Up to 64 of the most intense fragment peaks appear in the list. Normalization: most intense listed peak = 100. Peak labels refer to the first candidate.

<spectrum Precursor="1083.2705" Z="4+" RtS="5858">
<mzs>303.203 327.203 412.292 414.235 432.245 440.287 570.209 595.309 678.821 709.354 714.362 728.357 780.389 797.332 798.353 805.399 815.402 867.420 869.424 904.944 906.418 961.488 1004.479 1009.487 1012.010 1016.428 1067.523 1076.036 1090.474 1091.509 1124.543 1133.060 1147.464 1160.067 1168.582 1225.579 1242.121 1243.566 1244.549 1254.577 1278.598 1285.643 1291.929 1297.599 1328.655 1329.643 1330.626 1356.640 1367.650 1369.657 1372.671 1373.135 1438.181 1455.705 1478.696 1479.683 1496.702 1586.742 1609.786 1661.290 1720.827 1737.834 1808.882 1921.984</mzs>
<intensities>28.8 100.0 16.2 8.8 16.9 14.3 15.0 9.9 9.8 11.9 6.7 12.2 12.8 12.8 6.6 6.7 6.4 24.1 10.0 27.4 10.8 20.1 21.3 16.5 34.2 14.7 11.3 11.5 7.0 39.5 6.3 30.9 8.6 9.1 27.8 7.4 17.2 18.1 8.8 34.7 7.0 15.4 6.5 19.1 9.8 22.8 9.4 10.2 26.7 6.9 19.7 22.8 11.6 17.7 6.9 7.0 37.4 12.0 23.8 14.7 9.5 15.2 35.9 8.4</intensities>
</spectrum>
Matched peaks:
- 303.203: y3
- 432.245: y4
- 595.309: y5
- 709.354: y6
- 780.389: y7
- 867.420: y8
- 1004.479: y9
- 1091.509: y10
- 1254.577: y11
- 1367.650: y12
- 1496.702: y13
- 1609.786: y14
- 805.399: y14^2+
- 1737.834: y15
- 869.424: y15^2+
- 1808.882: y16
- 904.944: y16^2+
- 961.488: y17^2+
- 1012.010: y18^2+
- 1076.036: y19^2+
- 1133.060: y20^2+
- 1168.582: y21^2+
- 1242.121: y22^2+
- 1372.671: y25^2+
- 1438.181: y26^2+
- 1661.290: y30^2+
- 1278.598: y35^3+
- 1297.599: y36^3+
- 327.203: b3
- 440.287: b4
- 714.362: b7
- 815.402: b8
- 1009.487: b10
- 1356.640: b13
- 678.821: b13^2+
- 1455.705: b14
- 728.357: b14^2+
- 1586.742: b15
- 414.235: y4-H2O
- 1478.696: y13-H2O
- 1479.683: y13-NH3
- 1720.827: y15-NH3
- 1067.523: y19-NH3^2+
- 1124.543: y20-NH3^2+
- 1160.067: y21-NH3^2+
- 412.292: a4
Putative peptide: LVNLGC(cam)GTGHPSYVMSSSFANQTIAQIELYSHSANYEVGK (prob. 99%)
Chemical formula: C189H289N51O62S2; Theoretical neutral mass: 4329.0471 Da; Intensity explained: 81%; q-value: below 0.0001; Protein match: Adenosylhomocysteinase (ahcY, Q1CY84); Residues: 387-426; Measured neutral mass: 4329.053 Da

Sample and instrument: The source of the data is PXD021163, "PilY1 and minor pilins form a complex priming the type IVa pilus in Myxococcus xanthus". Species of origin: Myxococcus xanthus DK 1622. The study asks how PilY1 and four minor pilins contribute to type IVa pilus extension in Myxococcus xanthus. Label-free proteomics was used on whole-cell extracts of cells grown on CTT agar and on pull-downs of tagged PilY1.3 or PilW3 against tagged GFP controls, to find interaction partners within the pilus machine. Conditions of this sample: strain: DK1622 derivative. Proteins were proteolysed with trypsin. Instrument for these spectra: Q Exactive.